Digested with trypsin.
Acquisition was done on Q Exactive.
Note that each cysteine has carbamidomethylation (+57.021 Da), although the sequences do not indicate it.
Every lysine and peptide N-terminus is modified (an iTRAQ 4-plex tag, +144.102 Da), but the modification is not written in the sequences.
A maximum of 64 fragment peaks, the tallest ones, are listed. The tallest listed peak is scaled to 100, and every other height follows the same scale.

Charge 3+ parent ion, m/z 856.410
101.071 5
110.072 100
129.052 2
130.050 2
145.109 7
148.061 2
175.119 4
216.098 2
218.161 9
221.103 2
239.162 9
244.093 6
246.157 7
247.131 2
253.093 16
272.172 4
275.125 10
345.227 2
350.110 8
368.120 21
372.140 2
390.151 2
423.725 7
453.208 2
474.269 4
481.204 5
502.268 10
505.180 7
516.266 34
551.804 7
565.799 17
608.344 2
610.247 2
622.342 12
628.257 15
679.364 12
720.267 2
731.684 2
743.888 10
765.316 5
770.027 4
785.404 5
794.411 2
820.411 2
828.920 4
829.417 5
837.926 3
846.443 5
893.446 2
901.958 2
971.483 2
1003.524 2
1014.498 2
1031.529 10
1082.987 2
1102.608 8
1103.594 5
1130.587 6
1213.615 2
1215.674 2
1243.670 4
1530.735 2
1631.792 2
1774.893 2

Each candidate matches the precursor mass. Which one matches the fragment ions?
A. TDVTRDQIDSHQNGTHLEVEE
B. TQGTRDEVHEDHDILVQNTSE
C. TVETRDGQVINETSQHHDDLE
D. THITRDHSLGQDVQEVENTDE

Option C. b and y ions matched: 2 for A, 4 for B, 19 for C and 2 for D.

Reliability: 0.99
Peak identities: 101.071 Imm-Q; 110.072 Imm-H; 130.050 y1-H2O; 145.109 cleaved tag; 148.061 y1; 216.098 int. SQ; 218.161 a1; 244.093 int. NE; 246.157 b1; 247.131 int. HH-CO; 253.093 int. HD; 275.125 int. HH; 345.227 b2; 368.120 int. HDD; 390.151 int. HHD; 423.725 b6²⁺; 474.269 b3; 481.204 int. HDDL; 505.180 int. HHDD; 516.266 b8²⁺; 565.799 b9²⁺; 610.247 y5-H2O; 622.342 b10²⁺; 628.257 y5; 679.364 b11²⁺; 743.888 b12²⁺; 765.316 y6; 785.404 b13-H2O²⁺; 794.411 b13²⁺; 828.920 b14-H2O²⁺; 829.417 b6-NH3; 837.926 b14²⁺; 846.443 b6; 893.446 b15-NH3²⁺; 901.958 b15²⁺; 1003.524 a8; 1014.498 b8-NH3; 1031.529 b8; 1130.587 b9; 1243.670 b10